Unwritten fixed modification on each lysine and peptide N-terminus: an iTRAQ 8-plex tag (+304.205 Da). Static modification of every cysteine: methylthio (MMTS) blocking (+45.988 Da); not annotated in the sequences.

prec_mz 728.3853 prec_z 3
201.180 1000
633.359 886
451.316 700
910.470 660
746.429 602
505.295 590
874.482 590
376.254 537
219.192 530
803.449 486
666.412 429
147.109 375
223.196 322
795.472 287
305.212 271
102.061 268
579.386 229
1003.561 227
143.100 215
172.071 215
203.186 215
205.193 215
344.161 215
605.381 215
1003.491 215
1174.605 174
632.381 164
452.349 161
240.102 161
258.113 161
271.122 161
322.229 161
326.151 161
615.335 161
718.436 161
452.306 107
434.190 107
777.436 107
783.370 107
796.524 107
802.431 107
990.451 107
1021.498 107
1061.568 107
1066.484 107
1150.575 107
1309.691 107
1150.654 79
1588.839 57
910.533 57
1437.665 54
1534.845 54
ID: AEQLGAEGNVDESQK
How sure: very high
Other possibilities: nothing close
Modifications: only the fixed ones; Calculated monoisotopic mass: 2182.1327 Da; Error: +0.6 ppm; Matched intensity: 48%; Cleavages seen: 11 of 14; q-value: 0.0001; From protein: Putative RNA-binding protein Luc7-like 1 (LUC7L, Q9NQ29); Position in protein: 140-154; Taxon: Homo sapiens; Residues whose order the peaks leave open: E7-N9, D11-E12
Peak assignments:
451.316  y1
579.386  y2
666.412  y3
910.470  y5
376.254  b1
505.295  b2
633.359  b3
746.429  b4
803.449  b5
874.482  b6
1174.605  b9
777.436  y4-H2O
615.335  b3-H2O
172.071  int. GN
305.212  whole tag

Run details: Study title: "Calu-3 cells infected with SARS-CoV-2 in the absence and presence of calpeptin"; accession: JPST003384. The sample derives from Homo sapiens. Cleavage enzyme: trypsin. Tandem mass spectra were obtained on TripleTOF 5600.